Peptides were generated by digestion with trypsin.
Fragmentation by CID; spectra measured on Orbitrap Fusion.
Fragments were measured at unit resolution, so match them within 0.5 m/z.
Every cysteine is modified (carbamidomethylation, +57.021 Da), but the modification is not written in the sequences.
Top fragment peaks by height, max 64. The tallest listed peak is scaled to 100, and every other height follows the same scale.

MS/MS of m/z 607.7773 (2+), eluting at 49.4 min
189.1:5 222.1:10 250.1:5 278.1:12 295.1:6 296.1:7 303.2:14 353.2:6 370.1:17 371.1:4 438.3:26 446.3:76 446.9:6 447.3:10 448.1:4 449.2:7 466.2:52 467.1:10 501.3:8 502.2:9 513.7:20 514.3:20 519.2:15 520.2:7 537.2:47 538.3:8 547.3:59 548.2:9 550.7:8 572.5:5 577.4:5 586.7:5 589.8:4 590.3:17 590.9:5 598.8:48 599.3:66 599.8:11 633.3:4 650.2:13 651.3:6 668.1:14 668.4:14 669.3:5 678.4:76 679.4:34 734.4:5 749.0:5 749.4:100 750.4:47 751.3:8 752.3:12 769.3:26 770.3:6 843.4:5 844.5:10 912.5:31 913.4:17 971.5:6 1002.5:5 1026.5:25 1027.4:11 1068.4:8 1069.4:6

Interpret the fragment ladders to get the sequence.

The 2+ precursor at m/z 607.7773 corresponds to a neutral mass of 1213.540 Da.

In the y series, reading runs from the C-terminus and begins at water plus a proton (19.018):
y2 278.1: +259.1 = a gap that may be C(+57.02) + V, or K/Q + M (this step gives no order)
y4 446.3: +168.2 = a gap that may be A + P (this step gives no order)
y5 547.3: +101.0 = T
y6 678.4: +131.1 = M
y7 749.4: +71.0 = A
y8 912.5: +163.1 = Y
y9 1026.5: +114.0 = N
MH+ exceeds the last y ion by 188.0, corresponding to a gap that may be G + M, or S + T (this step gives no order)

b ions, from the N-terminus, starting at a proton (1.007):
b2 189.1: +188.1 = a gap that may be G + M, or S + T (this step gives no order)
b3 303.2: +114.1 = N
b4 466.2: +163.0 = Y
b5 537.2: +71.0 = A
b7 769.3: +232.1 = a gap that may be M + T (this step gives no order)
b? 1068.4: +299.1 = a gap that may be L/I + W (this step gives no order)
Difference between MH+ less water and the last b ion: 128.1 = K/Q

The complement of y 278.1 lies 130.9 from b 1068.4: M

Result: [gap 188.1]NYAMT[gap 168.2]M(K/Q), incomplete where a mass is shown.

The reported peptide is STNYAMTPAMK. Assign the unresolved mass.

The gap of 188.1 is ST, calculated 188.080.
The gap of 168.2 is PA, calculated 168.090.
Total: 1213.547 Da calculated, 1213.540 Da from the precursor.

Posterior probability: 99%
Fragment ions:
189.1  b2
278.1  y2
303.2  b3
438.3  a4
446.3  y4
449.2  b4-NH3
466.2  b4
467.1  b4 M+1
513.7  y9^2
519.2  b5-H2O
537.2  b5
538.3  b5 M+1
547.3  y5
548.2  y5 M+1
598.8  precursor-H2O^2
650.2  b6-H2O
678.4  y6
679.4  y6 M+1
749.4  y7
750.4  y7 M+1
752.3  b7-NH3
769.3  b7
770.3  b7 M+1
912.5  y8
913.4  y8 M+1
1026.5  y9
1027.4  y9 M+1
1068.4  b10
1069.4  b10 M+1